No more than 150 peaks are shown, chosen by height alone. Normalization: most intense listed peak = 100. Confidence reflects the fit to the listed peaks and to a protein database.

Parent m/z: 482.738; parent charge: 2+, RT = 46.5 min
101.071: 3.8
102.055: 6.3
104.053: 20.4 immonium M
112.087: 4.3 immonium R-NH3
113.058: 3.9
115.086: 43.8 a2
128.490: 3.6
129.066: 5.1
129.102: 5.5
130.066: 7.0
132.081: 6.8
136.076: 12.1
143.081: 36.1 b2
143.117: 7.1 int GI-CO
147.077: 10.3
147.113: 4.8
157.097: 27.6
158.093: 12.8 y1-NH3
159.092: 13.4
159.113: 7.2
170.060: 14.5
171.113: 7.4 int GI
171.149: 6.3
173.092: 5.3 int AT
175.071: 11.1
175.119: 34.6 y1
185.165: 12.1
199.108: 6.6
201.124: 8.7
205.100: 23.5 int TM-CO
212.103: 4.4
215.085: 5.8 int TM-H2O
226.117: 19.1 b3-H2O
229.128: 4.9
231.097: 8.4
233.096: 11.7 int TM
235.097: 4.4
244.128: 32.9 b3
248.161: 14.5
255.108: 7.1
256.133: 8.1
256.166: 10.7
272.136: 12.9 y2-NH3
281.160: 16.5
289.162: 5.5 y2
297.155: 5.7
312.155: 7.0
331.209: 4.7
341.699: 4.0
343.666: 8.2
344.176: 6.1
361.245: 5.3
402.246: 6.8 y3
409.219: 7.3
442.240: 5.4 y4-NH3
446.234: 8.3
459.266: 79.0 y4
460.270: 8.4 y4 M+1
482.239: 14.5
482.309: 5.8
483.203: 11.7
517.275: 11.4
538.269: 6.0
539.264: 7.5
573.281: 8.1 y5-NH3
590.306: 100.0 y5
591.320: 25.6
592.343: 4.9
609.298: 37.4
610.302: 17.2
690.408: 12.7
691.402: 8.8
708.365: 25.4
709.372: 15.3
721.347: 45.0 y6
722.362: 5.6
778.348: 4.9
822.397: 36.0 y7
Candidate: AATMMGINR
Est. probability: 0.99
Other candidates: -
PTMs: none
Elemental formula: C38H69N13O12S2
Calculated monoisotopic mass: 963.4630 Da
Share of listed intensity explained: 52%
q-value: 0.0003
From protein: DNA-binding protein Fis (fis, A0A191W6W8)
Position in protein: 77-85
Species: Vibrio anguillarum
Observed mass: 963.461 Da
Likely also present: AAIVAEYAR, charge 2, m/z 482.27; its peaks: 256.166 b3; 409.219 y3; 609.298 y5; 708.365 y6

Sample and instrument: Species listed for the study: Vibrio anguillarum and Elsinorevirus NO16. Sample details: strain: NO16; material: purified virions; extract: S-Trap trypsin digestion; genome: MH730557. Digestion enzyme: trypsin. How were the spectra acquired? On Orbitrap Exploris 240, using HCD.